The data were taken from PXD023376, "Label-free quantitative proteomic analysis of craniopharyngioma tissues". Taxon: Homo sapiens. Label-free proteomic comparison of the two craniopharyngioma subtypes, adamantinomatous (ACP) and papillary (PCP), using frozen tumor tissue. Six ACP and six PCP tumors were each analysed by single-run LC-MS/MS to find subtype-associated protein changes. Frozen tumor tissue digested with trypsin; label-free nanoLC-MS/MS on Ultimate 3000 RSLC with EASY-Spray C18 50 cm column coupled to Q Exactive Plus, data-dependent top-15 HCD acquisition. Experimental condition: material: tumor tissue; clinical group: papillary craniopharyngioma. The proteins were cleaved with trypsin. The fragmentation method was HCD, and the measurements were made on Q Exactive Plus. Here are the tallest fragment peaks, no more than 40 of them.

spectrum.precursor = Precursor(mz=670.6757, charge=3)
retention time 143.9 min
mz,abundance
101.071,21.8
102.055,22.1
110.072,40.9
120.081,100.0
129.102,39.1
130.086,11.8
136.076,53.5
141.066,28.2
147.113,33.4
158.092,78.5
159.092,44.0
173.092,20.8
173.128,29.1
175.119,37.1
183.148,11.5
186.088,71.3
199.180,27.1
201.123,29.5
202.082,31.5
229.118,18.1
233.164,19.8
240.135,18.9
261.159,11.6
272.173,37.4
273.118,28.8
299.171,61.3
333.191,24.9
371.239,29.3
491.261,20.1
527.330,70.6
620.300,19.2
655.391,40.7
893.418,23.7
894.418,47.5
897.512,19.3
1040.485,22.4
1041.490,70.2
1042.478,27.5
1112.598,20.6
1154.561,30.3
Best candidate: SNAAEDDLPTVELQGVVPR (very likely, 90%)
Precursor mass error: -0.6 ppm; Bond coverage: 8 of 18; Taxon: Homo sapiens; Termini: one end was not made by the enzyme
Fragment assignments: 158.092 y1-NH3 | 527.330 y5 | 299.171 LQG internal | 655.391 y6 | 272.173 y2 | 175.119 y1 | 202.082 b2 | 371.239 y3 | 273.118 b3 | 102.055 imm(E) | 101.071 imm(Q) | 897.512 y8